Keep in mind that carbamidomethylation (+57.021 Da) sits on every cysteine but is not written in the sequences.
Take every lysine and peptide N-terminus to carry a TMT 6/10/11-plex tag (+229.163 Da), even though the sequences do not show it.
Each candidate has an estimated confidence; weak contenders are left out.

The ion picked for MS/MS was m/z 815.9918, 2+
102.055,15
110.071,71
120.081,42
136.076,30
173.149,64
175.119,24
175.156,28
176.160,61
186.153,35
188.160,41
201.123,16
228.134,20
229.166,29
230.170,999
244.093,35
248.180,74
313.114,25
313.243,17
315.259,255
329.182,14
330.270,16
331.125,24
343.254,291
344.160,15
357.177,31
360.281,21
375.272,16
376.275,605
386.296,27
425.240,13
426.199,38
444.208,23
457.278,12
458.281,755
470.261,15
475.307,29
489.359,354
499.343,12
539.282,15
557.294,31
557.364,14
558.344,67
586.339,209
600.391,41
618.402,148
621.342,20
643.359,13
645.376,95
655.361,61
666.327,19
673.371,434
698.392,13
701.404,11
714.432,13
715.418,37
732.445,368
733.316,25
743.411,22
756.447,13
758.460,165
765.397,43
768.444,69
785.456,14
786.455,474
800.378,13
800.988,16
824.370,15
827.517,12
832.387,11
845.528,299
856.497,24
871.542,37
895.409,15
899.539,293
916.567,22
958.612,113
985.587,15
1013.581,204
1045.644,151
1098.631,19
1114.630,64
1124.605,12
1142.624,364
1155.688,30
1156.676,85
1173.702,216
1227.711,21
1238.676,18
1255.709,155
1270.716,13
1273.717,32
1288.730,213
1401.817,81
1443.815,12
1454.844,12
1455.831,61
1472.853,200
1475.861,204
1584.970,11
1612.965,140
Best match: IDQSIINEIK
Confidence: 99%
Modified residues: only the fixed ones | Molecular formula: C67[13C]8H129N15[15N]2O22 | Precursor error: -1.0 ppm | Bond coverage: 9 of 9 | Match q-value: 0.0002 | Precursor neutral mass: 1629.969 Da | Order not shown by the fragments: none
Assigned peaks:
* 102.06 = Imm-E
* 201.12 = int. SI
* 228.13 = int. IN
* 230.17 = intact tag
* 244.09 = int. DQ
* 313.11 = int. DQS-H2O
* 315.26 = a1
* 329.18 = int. QSI
* 331.13 = int. DQS
* 343.25 = b1
* 357.18 = int. INE
* 376.28 = y1
* 444.21 = int. DQSI
* 458.28 = b2
* 470.26 = int. IINE
* 489.36 = y2
* 558.34 = a3
* 586.34 = b3
* 600.39 = y3-H2O
* 618.40 = y3
* 645.38 = a4
* 655.36 = b4-H2O
* 673.37 = b4
* 714.43 = y4-H2O
* 715.42 = y4-NH3
* 732.45 = y4
* 758.46 = a5
* 768.44 = b5-H2O
* 786.46 = b5
* 827.52 = y5-H2O
* 845.53 = y5
* 871.54 = a6
* 899.54 = b6
* 958.61 = y6
* 985.59 = a7
* 1013.58 = b7
* 1045.64 = y7
* 1114.63 = a8
* 1124.61 = b8-H2O
* 1142.62 = b8
* 1155.69 = y8-H2O
* 1156.68 = y8-NH3
* 1173.70 = y8
* 1227.71 = a9
* 1238.68 = b9-NH3
* 1255.71 = b9
* 1270.72 = y9-H2O
* 1288.73 = y9

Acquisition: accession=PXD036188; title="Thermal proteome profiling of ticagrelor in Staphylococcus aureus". Species: Staphylococcus aureus. Recorded for this sample: tmt mix: ticagrelor doses and temperatures (2D thermal proteome profiling). Digestion was done with trypsin. Acquisition was done on Q Exactive.